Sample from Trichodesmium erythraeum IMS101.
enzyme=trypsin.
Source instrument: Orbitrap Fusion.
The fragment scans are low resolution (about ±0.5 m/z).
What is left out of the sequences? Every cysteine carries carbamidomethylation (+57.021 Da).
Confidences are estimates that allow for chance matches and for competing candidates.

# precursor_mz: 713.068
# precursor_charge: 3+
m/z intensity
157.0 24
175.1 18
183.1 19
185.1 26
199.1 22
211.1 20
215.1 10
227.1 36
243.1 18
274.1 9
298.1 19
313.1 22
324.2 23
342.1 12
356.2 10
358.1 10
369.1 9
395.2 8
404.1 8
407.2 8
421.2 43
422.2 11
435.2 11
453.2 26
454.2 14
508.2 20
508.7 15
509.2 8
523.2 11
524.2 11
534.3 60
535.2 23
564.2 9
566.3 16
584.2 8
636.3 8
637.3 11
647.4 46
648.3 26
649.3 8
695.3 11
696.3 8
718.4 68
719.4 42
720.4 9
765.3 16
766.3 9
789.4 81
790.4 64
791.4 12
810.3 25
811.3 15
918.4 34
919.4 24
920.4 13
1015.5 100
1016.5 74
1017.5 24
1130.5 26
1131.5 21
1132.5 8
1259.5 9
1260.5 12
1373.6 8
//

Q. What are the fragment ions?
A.
| m/z | ion |
|---|---|
| 175.1 | y1 |
| 274.1 | y2 |
| 421.2 | y3 |
| 211.1 | y3²⁺ |
| 534.3 | y4 |
| 647.4 | y5 |
| 324.2 | y5²⁺ |
| 718.4 | y6 |
| 789.4 | y7 |
| 395.2 | y7²⁺ |
| 918.4 | y8 |
| 1015.5 | y9 |
| 508.2 | y9²⁺ |
| 1130.5 | y10 |
| 566.3 | y10²⁺ |
| 1259.5 | y11 |
| 185.1 | b2 |
| 313.1 | b3 |
| 523.2 | b5 |
| 636.3 | b6 |
| 765.3 | b7 |
| 404.1 | y3-NH3 |
| 157.0 | a2 or y1-H2O |
| 422.2 | y3 iso1 |
| 535.2 | y4 iso1 |
| 766.3 | b7 iso1 |
| 919.4 | y8 iso1 |
| 1016.5 | y9 iso1 |
| 1131.5 | y10 iso1 |

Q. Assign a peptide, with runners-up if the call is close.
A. {"ALQPILELEDPEAALIFVR": "very high"}

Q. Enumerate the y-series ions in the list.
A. y1, y2, y3, y4, y5, y6, y7, y8, y9, y10 and y11.

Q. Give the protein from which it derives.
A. RNA helicase (Tery_3732, Q10Y86), residues 239 to 257.

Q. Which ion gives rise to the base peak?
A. The peak at m/z 1015.5 is assigned to y9, which represents the last 9 residues (PEAALIFVR), charge 1+.